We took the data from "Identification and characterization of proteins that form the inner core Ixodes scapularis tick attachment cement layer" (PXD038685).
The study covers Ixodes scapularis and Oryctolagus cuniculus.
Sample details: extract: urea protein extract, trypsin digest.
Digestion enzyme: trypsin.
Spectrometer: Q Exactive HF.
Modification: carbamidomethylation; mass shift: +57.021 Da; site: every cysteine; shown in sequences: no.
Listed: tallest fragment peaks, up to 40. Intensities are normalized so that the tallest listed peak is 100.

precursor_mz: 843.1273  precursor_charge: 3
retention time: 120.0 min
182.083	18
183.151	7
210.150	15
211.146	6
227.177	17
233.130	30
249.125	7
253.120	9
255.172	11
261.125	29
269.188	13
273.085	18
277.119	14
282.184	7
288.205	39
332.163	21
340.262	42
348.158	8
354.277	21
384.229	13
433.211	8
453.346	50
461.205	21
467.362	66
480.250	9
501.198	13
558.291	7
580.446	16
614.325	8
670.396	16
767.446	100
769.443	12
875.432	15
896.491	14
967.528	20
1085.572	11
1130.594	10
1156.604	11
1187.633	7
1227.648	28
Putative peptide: ILGNVIEEYVGIPYAEPPIGDLR, strong, 90%
Modified residues: none | Elemental formula: C117H183N27O35 | Theoretical neutral mass: 2526.3370 Da | Error: +9.1 ppm | Matched intensity: 40% | Backbone bonds with an ion: 8 of 22
Assigned peaks:
227.177	b2
288.205	y2
332.163	internal-PYA
384.229	y7^2
461.205	internal-PYAE
480.250	internal-PPIGD
614.325	y11^2
670.396	y6
767.446	y7
896.491	y8
967.528	y9
1187.633	b11
1227.648	y11